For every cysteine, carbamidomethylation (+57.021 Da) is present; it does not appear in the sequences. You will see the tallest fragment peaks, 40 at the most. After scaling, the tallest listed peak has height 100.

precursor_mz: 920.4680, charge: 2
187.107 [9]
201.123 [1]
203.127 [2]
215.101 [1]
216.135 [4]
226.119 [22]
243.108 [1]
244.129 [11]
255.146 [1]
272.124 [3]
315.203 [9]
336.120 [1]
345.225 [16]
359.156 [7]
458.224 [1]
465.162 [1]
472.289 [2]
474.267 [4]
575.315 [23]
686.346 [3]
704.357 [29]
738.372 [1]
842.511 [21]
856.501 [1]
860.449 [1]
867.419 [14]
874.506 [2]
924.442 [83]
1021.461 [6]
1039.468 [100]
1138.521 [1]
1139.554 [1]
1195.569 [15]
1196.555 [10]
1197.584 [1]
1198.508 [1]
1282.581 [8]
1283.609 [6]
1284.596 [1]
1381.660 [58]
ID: GFFGFPGPRSFSPGGGIR (0.60)
Ions assigned:
187.107 [9] n/a
201.123 [1] n/a
203.127 [2] n/a
215.101 [1] n/a
216.135 [4] n/a
226.119 [22] n/a
243.108 [1] n/a
244.129 [11] n/a
255.146 [1] n/a
272.124 [3] n/a
315.203 [9] n/a
336.120 [1] n/a
345.225 [16] y3
359.156 [7] n/a
458.224 [1] n/a
465.162 [1] n/a
472.289 [2] n/a
474.267 [4] n/a
575.315 [23] n/a
686.346 [3] n/a
704.357 [29] n/a
738.372 [1] n/a
842.511 [21] n/a
856.501 [1] n/a
860.449 [1] n/a
867.419 [14] n/a
874.506 [2] n/a
924.442 [83] n/a
1021.461 [6] n/a
1039.468 [100] n/a
1138.521 [1] n/a
1139.554 [1] n/a
1195.569 [15] n/a
1196.555 [10] n/a
1197.584 [1] b11
1198.508 [1] n/a
1282.581 [8] n/a
1283.609 [6] n/a
1284.596 [1] b12
1381.660 [58] b13

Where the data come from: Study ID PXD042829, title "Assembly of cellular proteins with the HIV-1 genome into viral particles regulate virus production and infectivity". Source organism: Homo sapiens. The sample was digested using trypsin. Instrument used: Q Exactive. Multiply charged fragments may be listed at their singly charged m/z, since the data were charge-deconvoluted.